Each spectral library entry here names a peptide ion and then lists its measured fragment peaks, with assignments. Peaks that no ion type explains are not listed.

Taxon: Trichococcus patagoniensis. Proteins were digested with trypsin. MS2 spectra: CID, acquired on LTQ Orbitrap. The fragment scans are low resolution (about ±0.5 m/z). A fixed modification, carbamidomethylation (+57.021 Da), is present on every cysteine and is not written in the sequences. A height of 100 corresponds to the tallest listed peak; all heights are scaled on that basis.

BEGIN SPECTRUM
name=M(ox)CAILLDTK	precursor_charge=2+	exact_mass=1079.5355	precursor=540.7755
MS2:
248.15|16 (y2)
350.86|16 (a3)
476.21|63 (y4)
491.89|93 (b4)
531.49|76 (p-H2O++)
702.24|62 (y6)
773.21|100 (y7)
END SPECTRUM
Probability correct: 99%

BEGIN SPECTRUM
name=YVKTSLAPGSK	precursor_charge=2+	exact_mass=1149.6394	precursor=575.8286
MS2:
234.96|12 (a2)
388.18|41 (y4)
444.72|65 (y9++)
459.26|16 (b9++ or y5)
566.79|100 (p-H2O++)
659.22|30 (y7)
692.17|13 (b6)
742.28|8 (y8-H2O)
745.19|9 (b7-H2O)
760.17|69 (y8)
763.20|40 (b7)
764.32|13 (b7 isotope)
860.45|8 (b8)
888.29|36 (y9)
END SPECTRUM
Probability correct: 99%

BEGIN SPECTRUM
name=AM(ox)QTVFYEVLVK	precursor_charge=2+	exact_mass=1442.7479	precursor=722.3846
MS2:
346.91|5 (b3)
447.84|9 (b4)
458.21|5 (y4)
547.08|36 (b5)
587.41|5 (y5)
693.98|14 (b6)
713.12|34 (p-H2O++)
750.41|23 (y6)
897.26|100 (y7)
996.40|29 (y8)
1097.43|32 (y9)
1198.27|8 (b10)
1225.54|49 (y10)
1279.40|9 (b11-H2O)
END SPECTRUM
Probability correct: 99%